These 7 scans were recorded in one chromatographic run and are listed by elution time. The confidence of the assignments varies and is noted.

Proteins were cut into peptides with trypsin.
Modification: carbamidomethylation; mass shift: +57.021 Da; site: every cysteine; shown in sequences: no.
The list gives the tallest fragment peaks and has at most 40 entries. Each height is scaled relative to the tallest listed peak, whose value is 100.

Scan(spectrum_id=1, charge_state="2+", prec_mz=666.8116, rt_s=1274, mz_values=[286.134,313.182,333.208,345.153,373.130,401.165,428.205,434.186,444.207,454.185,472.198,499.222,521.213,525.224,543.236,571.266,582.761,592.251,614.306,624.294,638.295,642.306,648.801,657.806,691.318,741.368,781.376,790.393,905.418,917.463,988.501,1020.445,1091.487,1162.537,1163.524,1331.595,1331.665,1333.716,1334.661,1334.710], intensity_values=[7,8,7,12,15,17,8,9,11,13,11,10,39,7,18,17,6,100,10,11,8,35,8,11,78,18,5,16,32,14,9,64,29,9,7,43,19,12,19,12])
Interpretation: GLAADDVVASDDGK
Conf.: 99%
Elemental formula: C54H89N15O24
Error: -8.9 ppm
Share of listed intensity explained: 71%
Cleavages seen: 10 of 13
Fragment ions: y4 434.186; y5 521.213; y6 592.251; y7 691.318; y8 790.393; y9 905.418; y10 1020.445; y11 1091.487; y12 1162.537; y13++ 638.295; b4 313.182; b5 428.205; b6 543.236; b7 642.306; b8 741.368; y9-H2O++ 444.207; b6-H2O 525.224; b7-H2O 624.294; a7 614.306; p-H2O++ 657.806; AADD internal 373.130; ADDV internal 401.165

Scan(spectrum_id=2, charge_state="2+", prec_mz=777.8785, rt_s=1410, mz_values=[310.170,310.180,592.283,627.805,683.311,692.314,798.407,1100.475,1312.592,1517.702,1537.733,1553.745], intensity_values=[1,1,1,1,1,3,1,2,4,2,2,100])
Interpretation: EILVDENGHVNGMK
Conf.: 60%
Alternatives: none of these (40%)
Fragment ions: y10 1100.475

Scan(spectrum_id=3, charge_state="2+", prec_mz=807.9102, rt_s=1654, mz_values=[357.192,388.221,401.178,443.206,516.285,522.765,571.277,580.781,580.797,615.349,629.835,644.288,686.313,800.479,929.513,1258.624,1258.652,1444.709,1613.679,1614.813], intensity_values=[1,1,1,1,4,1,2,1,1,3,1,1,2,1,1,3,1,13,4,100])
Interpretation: VAWVDDEGKVQVNR
Conf.: 99%
Elemental formula: C70H111N21O23
Error: -6.4 ppm
Share of listed intensity explained: 91%
Cleavages seen: 7 of 13
Fragment ions: y4 516.285; y5 615.349; y7 800.479; y8 929.513; y9++ 522.765; y11 1258.652; y11++ 629.835; y12 1444.709; b3 357.192; b5 571.277; b6 686.313; p 1614.813; WVD internal 401.178

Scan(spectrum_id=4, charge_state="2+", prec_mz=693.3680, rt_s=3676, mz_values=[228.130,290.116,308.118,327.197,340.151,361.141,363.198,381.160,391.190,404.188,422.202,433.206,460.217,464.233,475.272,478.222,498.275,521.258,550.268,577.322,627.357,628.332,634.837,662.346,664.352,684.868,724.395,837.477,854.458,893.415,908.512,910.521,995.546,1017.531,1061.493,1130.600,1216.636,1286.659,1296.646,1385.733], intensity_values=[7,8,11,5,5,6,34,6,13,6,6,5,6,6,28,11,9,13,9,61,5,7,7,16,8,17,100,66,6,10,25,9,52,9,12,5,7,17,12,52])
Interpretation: VAGYSALFTTLSR
Conf.: 99%
Elemental formula: C63H100N16O19
Error: -9.8 ppm
Share of listed intensity explained: 70%
Cleavages seen: 7 of 12
Fragment ions: y5 577.322; y6 724.395; y7 837.477; y8 908.512; y9 995.546; y9++ 498.275; y12 1286.659; b3 228.130; b4 391.190; b5 478.222; b7 662.346; y12-H2O++ 634.837; b5-H2O 460.217; a4 363.198; p-NH3++ 684.868; p 1385.733

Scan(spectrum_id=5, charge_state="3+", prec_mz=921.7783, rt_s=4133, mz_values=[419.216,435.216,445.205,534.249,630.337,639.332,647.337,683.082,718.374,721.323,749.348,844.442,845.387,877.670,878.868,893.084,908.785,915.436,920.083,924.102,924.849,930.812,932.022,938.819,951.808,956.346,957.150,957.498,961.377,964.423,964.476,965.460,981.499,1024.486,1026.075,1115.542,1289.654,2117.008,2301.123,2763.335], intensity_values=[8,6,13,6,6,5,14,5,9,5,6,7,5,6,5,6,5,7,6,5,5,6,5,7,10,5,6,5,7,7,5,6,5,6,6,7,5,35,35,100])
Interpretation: FESVAIAEPMLGEVGDDATVINDDKK
Conf.: 60%
Alternatives: none of these (40%)
Fragment ions: y20 2117.008; y21++ 1115.542; y22 2301.123; b5 534.249; b6 647.337; b7 718.374; b4-H2O 445.205; p 2763.335

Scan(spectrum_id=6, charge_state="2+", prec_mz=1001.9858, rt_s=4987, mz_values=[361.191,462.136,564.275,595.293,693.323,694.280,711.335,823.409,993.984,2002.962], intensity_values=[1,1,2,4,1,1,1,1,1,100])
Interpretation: (pyro)-QPLNQEMLDKIDAYWR
Conf.: 90%
Elemental formula: C90H135N23O27S
Error: -2.4 ppm
Share of listed intensity explained: 96%
Cleavages seen: 4 of 15
Fragment ions: y4 595.293; y6 823.409; b5 564.275; b6 693.323; y11-H2O++ 711.335; p 2002.962

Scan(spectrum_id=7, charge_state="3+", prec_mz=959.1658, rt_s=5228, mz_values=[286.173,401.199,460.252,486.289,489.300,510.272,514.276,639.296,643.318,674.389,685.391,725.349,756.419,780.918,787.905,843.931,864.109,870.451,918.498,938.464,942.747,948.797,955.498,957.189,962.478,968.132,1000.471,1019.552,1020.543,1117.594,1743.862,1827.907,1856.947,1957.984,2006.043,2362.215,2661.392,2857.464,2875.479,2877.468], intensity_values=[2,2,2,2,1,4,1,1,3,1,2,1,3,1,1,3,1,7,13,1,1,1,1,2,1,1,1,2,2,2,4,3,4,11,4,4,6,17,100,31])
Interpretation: TLADLENICATLKENGITPFALANASK
Conf.: 90%
Elemental formula: C125H207N33O42S
Error: -1.4 ppm
Share of listed intensity explained: 69%
Cleavages seen: 12 of 26
Fragment ions: y7 674.389; y9 918.498; y10 1019.552; y10++ 510.272; y15++ 780.918; y19 2006.043; y22 2362.215; y24+++ 864.109; y25 2661.392; b3 286.173; b4 401.199; b6 643.318; b8 870.451; b15++ 843.931; b16 1743.862; b17 1856.947; b18 1957.984; p 2875.479